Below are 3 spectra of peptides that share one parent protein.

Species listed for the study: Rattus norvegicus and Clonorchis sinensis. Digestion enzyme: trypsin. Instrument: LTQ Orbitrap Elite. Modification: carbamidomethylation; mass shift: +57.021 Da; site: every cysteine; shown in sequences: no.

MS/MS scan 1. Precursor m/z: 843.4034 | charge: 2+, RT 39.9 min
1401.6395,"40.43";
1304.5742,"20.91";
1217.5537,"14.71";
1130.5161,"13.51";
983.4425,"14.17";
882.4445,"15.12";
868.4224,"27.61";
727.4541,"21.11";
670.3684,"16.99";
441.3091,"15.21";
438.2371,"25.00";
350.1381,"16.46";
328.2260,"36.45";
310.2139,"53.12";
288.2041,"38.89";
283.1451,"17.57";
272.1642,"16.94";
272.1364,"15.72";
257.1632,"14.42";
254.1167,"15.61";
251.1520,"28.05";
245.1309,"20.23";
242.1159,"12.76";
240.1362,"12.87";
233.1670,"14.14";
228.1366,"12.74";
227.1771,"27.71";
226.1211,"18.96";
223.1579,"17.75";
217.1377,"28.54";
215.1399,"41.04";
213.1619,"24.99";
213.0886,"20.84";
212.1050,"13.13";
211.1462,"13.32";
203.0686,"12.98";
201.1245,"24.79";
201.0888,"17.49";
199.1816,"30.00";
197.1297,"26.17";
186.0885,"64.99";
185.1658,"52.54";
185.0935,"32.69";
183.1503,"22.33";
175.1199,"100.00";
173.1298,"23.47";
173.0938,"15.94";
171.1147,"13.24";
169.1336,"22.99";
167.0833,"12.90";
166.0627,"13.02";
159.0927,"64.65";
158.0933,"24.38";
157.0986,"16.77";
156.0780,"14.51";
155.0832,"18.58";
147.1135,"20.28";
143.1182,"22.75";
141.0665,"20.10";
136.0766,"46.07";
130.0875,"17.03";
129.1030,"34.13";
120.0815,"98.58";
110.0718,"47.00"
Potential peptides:
  GGAVPSSFDCFLCLR 99%
Ions assigned:
120.0815  Imm-F
158.0933  a3
175.1199  y1
186.0885  b3
228.1366  int. GAV
288.2041  y2
350.1381  int. SFD
868.4224  y6
983.4425  y7
1130.5161  y8
1217.5537  y9
1304.5742  y10
1401.6395  y11

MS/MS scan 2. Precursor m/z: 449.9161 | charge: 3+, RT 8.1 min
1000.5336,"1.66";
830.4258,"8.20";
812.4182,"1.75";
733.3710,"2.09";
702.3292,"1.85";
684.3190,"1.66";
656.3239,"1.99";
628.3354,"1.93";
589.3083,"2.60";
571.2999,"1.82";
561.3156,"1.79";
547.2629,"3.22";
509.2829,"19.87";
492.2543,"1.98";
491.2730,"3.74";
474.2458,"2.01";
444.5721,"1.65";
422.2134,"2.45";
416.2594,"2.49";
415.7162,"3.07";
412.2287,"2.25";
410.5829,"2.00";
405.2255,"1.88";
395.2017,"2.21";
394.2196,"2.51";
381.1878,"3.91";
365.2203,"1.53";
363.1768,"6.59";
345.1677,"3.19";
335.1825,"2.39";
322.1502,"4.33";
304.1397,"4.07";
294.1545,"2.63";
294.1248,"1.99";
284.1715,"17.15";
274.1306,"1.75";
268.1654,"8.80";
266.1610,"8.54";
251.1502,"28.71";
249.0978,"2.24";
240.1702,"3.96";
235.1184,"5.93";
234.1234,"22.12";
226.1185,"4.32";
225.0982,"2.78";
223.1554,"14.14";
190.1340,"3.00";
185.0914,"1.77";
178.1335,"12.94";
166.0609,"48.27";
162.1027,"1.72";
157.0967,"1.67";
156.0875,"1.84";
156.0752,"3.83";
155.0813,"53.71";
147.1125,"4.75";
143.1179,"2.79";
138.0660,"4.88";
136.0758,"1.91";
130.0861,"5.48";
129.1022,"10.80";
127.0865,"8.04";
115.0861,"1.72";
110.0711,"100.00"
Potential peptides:
  IHPGLPSHPQHK 99%
Ions assigned:
110.0711  Imm-H
127.0865  int. PG-CO
129.1022  y1-H2O
130.0861  y1-NH3
147.1125  y1
155.0813  int. PG
157.0967  int. PS-CO
185.0914  int. PS
223.1554  a2
225.0982  int. SH
226.1185  int. PQ
235.1184  int. HP
251.1502  b2
266.1610  y2-H2O
268.1654  int. PGL
284.1715  y2
304.1397  int. PSH-H2O
322.1502  int. PSH
363.1768  int. HPQ
365.2203  int. PGLP
394.2196  y3-H2O
395.2017  y3-NH3
405.2255  b4
412.2287  y3
415.7162  y7²⁺
491.2730  y4-H2O
492.2543  y4-NH3
509.2829  y4
547.2629  int. PSHPQ
589.3083  int. PGLPSH
684.3190  int. PSHPQH
733.3710  y6
812.4182  y7-H2O
830.4258  y7
1000.5336  y9

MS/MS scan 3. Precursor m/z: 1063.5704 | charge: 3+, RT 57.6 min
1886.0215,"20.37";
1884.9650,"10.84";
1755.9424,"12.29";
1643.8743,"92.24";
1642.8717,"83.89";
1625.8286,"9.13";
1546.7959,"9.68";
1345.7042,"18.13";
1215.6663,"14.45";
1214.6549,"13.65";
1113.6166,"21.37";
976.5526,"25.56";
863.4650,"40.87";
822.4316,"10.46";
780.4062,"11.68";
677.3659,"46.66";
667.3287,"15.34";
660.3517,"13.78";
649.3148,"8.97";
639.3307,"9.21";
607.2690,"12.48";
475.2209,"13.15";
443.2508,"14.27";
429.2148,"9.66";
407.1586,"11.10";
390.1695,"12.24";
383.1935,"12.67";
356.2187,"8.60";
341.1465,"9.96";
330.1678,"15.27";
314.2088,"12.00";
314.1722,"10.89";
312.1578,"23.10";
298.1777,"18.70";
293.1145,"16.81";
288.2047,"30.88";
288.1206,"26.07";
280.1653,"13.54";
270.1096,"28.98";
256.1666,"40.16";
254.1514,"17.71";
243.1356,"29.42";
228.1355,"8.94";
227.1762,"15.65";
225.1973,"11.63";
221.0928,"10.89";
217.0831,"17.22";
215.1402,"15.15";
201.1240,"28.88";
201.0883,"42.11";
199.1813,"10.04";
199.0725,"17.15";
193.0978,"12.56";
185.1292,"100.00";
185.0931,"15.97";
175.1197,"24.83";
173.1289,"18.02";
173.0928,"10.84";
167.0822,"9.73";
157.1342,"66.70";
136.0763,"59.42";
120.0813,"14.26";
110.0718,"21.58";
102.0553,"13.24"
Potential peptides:
  ALAESLGGYESLIEIPSIMTHISVPYEIR 99%
Ions assigned:
102.0553  Imm-E
110.0718  Imm-H
136.0763  Imm-Y
157.1342  a2
167.0822  int. PS-H2O
173.0928  int. AE-CO
173.1289  int. SL-CO
175.1197  y1
185.0931  int. PS
185.1292  b2
193.0978  int. GY-CO
199.0725  int. ES-H2O
199.1813  int. LI-CO
201.0883  int. AE
201.1240  int. SL
215.1402  int. IE-CO
217.0831  int. ES
221.0928  int. GY
227.1762  int. LI
228.1355  int. LGG
243.1356  int. IE
256.1666  b3
270.1096  int. AES-H2O
280.1653  int. IPS-H2O
288.1206  int. AES
288.2047  y2
293.1145  int. YE
298.1777  int. IPS
312.1578  int. ESL-H2O
314.1722  int. LAE
314.2088  int. SLI
330.1678  int. ESL
356.2187  int. LIE
390.1695  int. PYE
407.1586  int. GGYE
443.2508  int. ESLI
667.3287  int. PSIMTH
677.3659  y5
863.4650  y7
976.5526  y8
1113.6166  y9
1214.6549  y10
1215.6663  y10 13C
1345.7042  y11
1546.7959  b15
1625.8286  b16-H2O
1642.8717  y14
1643.8743  b16
1755.9424  y15

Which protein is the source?
Cystathionine gamma-lyase (CSKR_101598, A0A8T1M4K3, Clonorchis sinensis).

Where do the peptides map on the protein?
GGAVPSSFDCFLCLR (257-271), IHPGLPSHPQHK (304-315), ALAESLGGYESLIEIPSIMTHISVPYEIR (350-378).

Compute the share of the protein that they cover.
They cover 13% of the protein, 56 of its 415 residues.